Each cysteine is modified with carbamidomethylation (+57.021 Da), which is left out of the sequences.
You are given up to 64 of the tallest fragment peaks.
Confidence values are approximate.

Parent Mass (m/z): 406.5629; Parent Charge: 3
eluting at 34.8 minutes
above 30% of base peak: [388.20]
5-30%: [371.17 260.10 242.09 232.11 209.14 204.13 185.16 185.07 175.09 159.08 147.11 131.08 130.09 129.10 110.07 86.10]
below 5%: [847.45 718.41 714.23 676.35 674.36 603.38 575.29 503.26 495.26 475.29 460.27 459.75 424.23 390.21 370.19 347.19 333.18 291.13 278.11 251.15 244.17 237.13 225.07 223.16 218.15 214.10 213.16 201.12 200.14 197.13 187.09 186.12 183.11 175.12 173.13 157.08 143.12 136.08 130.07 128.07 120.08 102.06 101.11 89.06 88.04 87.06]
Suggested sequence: unassigned

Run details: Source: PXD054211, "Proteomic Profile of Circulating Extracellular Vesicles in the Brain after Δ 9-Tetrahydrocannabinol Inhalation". The sample material stems from Rattus norvegicus. Peptides were produced with trypsin as the protease. The instrument was Q Exactive HF-X.